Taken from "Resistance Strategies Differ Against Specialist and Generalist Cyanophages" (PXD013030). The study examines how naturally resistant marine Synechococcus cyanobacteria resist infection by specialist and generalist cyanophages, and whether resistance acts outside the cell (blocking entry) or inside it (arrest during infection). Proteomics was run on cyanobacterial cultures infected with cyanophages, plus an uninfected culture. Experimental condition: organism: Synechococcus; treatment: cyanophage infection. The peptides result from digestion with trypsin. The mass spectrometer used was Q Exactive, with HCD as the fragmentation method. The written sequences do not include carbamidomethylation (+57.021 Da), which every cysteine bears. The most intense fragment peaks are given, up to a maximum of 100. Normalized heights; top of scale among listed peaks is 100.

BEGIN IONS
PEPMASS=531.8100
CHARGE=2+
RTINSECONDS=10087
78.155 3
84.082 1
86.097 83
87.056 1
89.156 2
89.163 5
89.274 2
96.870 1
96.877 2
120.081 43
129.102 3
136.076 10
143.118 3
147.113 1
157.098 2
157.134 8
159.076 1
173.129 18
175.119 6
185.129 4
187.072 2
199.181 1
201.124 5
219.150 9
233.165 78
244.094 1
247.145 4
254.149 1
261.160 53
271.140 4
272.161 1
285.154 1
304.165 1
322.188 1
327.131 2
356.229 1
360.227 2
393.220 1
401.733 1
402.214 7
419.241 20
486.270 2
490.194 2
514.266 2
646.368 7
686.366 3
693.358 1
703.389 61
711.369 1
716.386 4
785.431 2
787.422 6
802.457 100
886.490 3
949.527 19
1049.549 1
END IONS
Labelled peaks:
147.113  y1
393.220  y3
646.368  y5
703.389  y6
802.457  y7
401.733  y7++
261.160  b2
360.227  b3
129.102  y1-H2O
686.366  y6-NH3
785.431  y7-NH3
233.165  a2
157.098  VG internal
84.082  immonium K-NH3
86.097  immonium L/I
120.081  immonium F
Rank 1: FLVGRPM[Oxidation]VK (60%); FLGVRPM[Oxidation]VK (5%)
These differ by one swap of neighbours.
Neutral mass: 1061.605 Da